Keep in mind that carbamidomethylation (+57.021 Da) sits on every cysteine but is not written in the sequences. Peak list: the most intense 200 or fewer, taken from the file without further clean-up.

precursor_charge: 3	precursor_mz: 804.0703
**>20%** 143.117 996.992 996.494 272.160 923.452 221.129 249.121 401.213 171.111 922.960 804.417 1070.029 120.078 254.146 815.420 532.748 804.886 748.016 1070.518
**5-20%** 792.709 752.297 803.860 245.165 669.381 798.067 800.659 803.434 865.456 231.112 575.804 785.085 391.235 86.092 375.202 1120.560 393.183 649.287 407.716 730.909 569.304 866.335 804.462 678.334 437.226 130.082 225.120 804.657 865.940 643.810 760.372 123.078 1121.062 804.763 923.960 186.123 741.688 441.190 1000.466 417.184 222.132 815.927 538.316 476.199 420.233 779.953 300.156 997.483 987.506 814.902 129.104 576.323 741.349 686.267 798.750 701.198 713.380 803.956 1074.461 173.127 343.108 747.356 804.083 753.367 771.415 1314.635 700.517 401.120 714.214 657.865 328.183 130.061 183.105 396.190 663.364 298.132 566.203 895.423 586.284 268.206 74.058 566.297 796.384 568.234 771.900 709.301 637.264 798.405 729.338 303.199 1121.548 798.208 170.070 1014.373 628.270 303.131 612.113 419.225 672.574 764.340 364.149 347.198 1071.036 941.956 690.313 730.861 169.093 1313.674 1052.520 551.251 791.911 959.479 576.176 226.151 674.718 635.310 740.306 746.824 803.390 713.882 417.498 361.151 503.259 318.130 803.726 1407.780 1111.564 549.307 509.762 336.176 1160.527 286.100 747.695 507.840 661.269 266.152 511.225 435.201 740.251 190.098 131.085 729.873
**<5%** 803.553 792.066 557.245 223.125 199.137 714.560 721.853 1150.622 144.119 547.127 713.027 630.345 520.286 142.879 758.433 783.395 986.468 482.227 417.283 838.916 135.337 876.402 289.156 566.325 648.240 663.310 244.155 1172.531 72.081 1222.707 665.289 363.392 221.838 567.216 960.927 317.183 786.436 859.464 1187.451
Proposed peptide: GITFFDTSDIYGPHTNEVLVGK [strong]
Mods: none
Precursor mass error: +1.6 ppm
Explained intensity: 29%
Residues whose order the peaks leave open: G1-I2, D9-I10, G12-T15, N16-L19, V20-K22
Peak assignments: a2 (143.117) | y18^2 13C (996.992) | y18^2 (996.494) | b3 (272.160) | b4-H2O (401.213) | b2 (171.111) | y17^2 (922.960) | y19^2 (1070.029) | imm. F (120.078) | b3-H2O (254.146) | prec-H2O^3 (798.067) | y16^2 (865.456) | y11^2 (575.804) | a4 (391.235) | y20^2 (1120.560) | y20^2 13C (1121.062) | y2-H2O (186.123) | y15^2 (814.902) | y1-H2O (129.104) | y14^2 (771.415) | internal TFF (396.190) | b5 (566.297) | prec-H2O^3 13C (798.405) | y3 (303.199) | b4 (419.225) | internal FDT (364.149) | y12 (1313.674) | y11 (1150.622) | a2 13C (144.119) | y7 (758.433) | b6-H2O (663.310) | imm. V (72.081)

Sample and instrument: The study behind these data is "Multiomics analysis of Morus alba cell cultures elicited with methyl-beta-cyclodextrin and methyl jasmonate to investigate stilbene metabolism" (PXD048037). The sample material stems from Morus alba. Sample conditions: material: suspension culture cells; extract: total protein, phenol extraction, tryptic digest; time: 72 h. The digestion used trypsin. Mass spectrometer: 6550 iFunnel Q-TOF LC/MS. Fragmentation method: CID.